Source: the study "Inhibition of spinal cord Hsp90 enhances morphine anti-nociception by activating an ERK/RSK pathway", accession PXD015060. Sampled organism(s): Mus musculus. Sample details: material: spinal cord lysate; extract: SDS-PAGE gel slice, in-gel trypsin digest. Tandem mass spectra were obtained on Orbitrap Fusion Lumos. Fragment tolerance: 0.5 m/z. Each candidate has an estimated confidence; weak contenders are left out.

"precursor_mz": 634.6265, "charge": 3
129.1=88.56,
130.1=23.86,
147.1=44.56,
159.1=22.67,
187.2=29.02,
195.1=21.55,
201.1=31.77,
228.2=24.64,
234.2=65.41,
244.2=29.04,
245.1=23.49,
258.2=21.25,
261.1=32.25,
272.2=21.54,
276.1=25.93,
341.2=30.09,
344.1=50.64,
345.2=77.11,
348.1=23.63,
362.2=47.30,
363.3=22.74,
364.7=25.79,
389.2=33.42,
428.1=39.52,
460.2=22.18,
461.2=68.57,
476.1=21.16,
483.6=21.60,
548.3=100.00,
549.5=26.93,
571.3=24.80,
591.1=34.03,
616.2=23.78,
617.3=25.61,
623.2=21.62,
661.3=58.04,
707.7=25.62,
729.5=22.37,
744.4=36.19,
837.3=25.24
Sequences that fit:
- MSM[Oxidation]KEVDEQM[Oxidation]LSVQSK: 90%
- M[Oxidation]SMKEVDEQM[Oxidation]LSVQSK: 10%
PTMs: oxidation on M3 and oxidation on M10
Elemental formula: C76H132N20O30S3
Precursor error: -0.2 ppm
Bonds covered: 9 of 15
Protein match: Tubulin beta-4A chain (Tubb4a, Q9D6F9)
Taxon: Mus musculus
Observed mass: 1900.858 Da
Assignments, assuming the first: y1-H2O 129.1, y1 147.1, y2 234.2, b3-H2O 348.1, y3 362.2, y4 461.2, b4-H2O 476.1, b8 2+ 483.6, y5 548.3, y10 2+ or y15 3+ 591.1, b5 623.2, y6 661.3, b7 837.3